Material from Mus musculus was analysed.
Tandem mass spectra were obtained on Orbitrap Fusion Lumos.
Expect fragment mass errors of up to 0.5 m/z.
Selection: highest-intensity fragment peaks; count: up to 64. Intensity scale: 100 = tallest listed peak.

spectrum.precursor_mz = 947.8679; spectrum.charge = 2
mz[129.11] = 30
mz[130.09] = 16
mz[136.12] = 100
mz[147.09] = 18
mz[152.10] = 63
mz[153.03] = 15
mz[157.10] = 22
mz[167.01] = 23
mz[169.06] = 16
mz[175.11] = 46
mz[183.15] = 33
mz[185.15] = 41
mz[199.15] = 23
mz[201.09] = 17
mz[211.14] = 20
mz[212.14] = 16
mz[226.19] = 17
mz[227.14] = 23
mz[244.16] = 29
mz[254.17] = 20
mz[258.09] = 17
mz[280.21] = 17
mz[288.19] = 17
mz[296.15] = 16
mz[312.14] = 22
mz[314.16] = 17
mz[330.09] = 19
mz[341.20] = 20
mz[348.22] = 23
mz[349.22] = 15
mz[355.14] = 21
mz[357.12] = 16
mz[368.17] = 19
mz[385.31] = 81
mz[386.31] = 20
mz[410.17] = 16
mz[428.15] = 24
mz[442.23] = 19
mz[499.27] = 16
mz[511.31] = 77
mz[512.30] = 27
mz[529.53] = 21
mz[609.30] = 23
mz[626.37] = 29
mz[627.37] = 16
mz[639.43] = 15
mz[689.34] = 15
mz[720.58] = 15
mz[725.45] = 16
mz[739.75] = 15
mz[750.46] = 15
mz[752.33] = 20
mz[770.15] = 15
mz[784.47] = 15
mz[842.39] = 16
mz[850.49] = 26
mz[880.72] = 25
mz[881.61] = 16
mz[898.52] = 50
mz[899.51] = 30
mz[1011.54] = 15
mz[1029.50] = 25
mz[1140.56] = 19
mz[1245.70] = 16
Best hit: LPS[+79.9663]SSSEMGSQDGS[+79.9663]PLR [0.50] / LPSSS[+79.9663]SEMGSQDGS[+79.9663]PLR [0.20] / LPSS[+79.9663]SSEMGSQDGS[+79.9663]PLR [0.20] / LPSSSS[+79.9663]EMGSQDGS[+79.9663]PLR [0.10]
These differ only in where the modification sits.
From protein: Glutathione hydrolase 7 (Ggt7, Q99JP7) | Species: Mus musculus
Matched peaks, assuming the first:
  175.11 y1
  288.19 y2
  385.31 y3
  609.30 y5
  211.14 b2
  639.43 b6
  157.10 y1-H2O
  368.17 y3-NH3
  511.31 y5-H3PO4
  626.37 y6-H3PO4
  1029.50 y10-H3PO4
  280.21 b3-H3PO4
  183.15 a2
  750.46 b7-H2O or y14-H2O++
  1245.70 y12-H3PO4 or b13-H3PO4
  386.31 y3 13C
  512.30 y5-H3PO4 13C